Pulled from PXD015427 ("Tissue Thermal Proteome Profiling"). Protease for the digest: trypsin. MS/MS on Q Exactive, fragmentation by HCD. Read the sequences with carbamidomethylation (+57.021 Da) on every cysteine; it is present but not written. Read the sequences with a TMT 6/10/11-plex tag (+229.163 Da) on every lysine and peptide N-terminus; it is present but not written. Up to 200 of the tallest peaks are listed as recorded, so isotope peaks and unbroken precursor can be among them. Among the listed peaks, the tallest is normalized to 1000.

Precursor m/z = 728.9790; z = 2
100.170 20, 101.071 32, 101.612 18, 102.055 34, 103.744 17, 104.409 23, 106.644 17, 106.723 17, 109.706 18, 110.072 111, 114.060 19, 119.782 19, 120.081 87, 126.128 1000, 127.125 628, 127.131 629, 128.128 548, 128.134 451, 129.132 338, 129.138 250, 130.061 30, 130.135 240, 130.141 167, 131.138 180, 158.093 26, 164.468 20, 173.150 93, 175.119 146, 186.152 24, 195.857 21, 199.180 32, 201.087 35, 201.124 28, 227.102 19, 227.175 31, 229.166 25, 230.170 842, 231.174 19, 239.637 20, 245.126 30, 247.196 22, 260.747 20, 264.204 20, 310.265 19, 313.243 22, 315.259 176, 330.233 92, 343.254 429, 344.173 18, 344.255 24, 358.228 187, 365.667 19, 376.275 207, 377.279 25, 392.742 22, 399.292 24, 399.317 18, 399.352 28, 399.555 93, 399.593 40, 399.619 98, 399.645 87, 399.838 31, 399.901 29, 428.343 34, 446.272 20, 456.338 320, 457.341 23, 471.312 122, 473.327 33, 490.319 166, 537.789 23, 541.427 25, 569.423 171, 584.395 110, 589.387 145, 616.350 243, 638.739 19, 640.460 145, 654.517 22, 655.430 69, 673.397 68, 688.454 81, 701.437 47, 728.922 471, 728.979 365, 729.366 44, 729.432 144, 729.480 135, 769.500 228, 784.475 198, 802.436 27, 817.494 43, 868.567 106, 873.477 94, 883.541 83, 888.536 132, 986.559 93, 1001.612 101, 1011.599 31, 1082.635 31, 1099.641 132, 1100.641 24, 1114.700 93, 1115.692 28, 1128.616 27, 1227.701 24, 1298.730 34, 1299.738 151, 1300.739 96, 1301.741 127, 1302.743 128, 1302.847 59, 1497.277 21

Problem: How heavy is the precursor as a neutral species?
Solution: A neutral mass of 1455.943 Da follows from (m/z − 1.00728) × 2.

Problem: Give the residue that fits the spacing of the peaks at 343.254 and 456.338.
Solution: The observed gap, 113.084, agrees with the residue mass of leucine or isoleucine (L/I), 113.084.

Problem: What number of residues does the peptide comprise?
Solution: Residue count: 9.

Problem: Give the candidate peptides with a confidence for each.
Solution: IIIAEVVNK 99%

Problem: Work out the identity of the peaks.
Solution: 126.128 reporter | 230.170 cleaved tag | 127.131 reporter | 127.125 reporter | 128.128 reporter | 128.134 reporter | 343.254 b1 | 728.979 p++ | 129.132 reporter | 456.338 b2 | 129.138 reporter | 130.135 reporter | 769.500 b5 | 376.275 y1 | 131.138 reporter | 315.259 a1 | 569.423 b3 | 130.141 reporter | 490.319 y2 | 640.460 b4 | 589.387 y3 | 729.480 p++ isotope | 888.536 y6 | 868.567 b6 | 1001.612 y7 | 1114.700 y8 | 688.454 y4 | 817.494 y5 | 428.343 a2 | 102.055 immonium E | 377.279 y1 isotope | 541.427 a3 | 344.255 b1 isotope | 457.341 b2 isotope | 231.174 cleaved tag isotope

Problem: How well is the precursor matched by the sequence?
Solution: m/z calculated: 728.9788. Resulting error: +0.3 ppm.

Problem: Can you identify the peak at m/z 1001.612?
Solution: At m/z 1001.612 the ion is y7, which denotes the last 7 residues (IAEVVNK), charge 1+.

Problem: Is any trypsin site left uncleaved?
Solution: Missed cleavages: none.